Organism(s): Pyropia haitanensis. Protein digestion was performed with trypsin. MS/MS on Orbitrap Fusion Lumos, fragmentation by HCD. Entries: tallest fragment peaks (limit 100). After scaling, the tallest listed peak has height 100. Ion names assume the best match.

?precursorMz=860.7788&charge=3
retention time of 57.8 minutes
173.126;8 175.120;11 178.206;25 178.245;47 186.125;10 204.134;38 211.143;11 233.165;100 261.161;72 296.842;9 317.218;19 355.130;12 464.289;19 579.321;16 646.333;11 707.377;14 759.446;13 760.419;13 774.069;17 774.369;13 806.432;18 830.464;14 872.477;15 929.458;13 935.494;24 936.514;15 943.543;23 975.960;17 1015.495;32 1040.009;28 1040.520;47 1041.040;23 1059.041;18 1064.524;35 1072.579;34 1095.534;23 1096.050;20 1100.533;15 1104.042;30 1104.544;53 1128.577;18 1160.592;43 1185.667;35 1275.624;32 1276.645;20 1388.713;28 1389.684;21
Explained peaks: y2 +GK 204.13, y3 +L 317.22, y4 +F 464.29, y5 +D 579.32, y6 +Q 707.38, y7 +V 806.43, y8 +E 935.49, y9 +E 1064.52, y17^2 1040.01, y18^2 +Q 1104.04, y19^2 +L 1160.59, b2 +FL 261.16, b10 1275.62, b11 +L 1388.71, b17^2 1059.04, y2-18 186.13, y18-17^2 1095.53, b9-18 1128.58, a2 233.17, y17^2+i 1040.52, y18^2+i 1104.54
Top hit: FLLQEETREELKEEVQDFLGK
Reliability: high
Other contenders: none close
Calculated mass: 2579.3119 Da | Mass error: +1.0 ppm | Explained intensity: 58% | Bonds covered: 13 of 20 | Protein: Uncharacterized protein (I4F81_012434, A0ACC3CIG6) | Measured neutral mass: 2579.315 Da